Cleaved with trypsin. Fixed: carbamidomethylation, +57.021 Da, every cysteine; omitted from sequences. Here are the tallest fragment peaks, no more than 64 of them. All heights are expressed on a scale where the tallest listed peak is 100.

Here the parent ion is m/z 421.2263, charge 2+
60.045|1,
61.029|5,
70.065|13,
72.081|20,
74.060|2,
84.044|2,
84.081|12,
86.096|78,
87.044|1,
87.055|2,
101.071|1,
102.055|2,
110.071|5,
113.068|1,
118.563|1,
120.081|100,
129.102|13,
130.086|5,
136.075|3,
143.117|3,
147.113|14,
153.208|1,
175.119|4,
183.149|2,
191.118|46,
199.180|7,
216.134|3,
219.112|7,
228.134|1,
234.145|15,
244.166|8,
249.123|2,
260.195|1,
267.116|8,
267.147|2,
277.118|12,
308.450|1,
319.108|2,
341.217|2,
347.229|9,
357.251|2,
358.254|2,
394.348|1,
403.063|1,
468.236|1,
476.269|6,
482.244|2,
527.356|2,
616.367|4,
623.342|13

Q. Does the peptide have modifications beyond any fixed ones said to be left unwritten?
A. Nope.

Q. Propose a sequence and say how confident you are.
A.
#1 AFFELSK	98%

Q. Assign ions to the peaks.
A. 60.045 is immonium S | 84.044 is immonium E-H2O | 84.081 is immonium K-NH3 | 86.096 is immonium L/I | 102.055 is immonium E | 120.081 is immonium F | 129.102 is y1-H2O | 130.086 is y1-NH3 | 147.113 is y1 | 191.118 is a2 | 216.134 is y2-H2O | 219.112 is b2 | 234.145 is y2 | 249.123 is internal FE-CO | 277.118 is internal FE | 347.229 is y3 | 476.269 is y4 | 623.342 is y5

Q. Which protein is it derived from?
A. Polyprenyl synthetase (B0X56_09000, A0ABD6QUJ9, Helicobacter pylori), residues 112 to 118; number of other genes with the same peptide: 35.